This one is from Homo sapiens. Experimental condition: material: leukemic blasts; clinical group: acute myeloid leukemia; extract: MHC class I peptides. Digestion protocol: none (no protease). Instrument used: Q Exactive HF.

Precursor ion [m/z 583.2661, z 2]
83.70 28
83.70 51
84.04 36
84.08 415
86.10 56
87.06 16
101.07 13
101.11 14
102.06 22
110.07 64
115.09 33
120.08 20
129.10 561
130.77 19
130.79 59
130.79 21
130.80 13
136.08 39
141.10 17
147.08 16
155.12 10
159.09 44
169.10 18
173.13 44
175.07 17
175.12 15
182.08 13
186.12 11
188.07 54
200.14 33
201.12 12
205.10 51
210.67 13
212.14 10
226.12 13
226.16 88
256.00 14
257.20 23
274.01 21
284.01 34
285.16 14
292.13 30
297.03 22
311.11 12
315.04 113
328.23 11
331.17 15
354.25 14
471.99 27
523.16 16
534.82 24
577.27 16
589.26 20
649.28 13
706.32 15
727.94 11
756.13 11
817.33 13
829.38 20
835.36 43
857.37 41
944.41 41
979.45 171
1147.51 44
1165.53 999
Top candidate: SSREERESW
Confidence in the match: 0.90
Formula: C47H72N16O19 | Monoisotopic mass: 1164.5160 Da | Bond coverage: 6 of 8 | Protein's organism: Homo sapiens | Observed mass: 1164.518 Da | Order taken from the database: R6-E7
Labelled peaks: 84.04 (immonium E-H2O) | 102.06 (immonium E) | 147.08 (a2+) | 159.09 (immonium W) | 175.07 (b2+) | 205.10 (y1+) | 292.13 (y2+) | 331.17 (b3+) | 577.27 (y4+) | 589.26 (b5+) | 706.32 (y5+) | 835.36 (y6+) | 857.37 (b7-NH3+) | 944.41 (b8-NH3+) | 1165.53 (precursor+)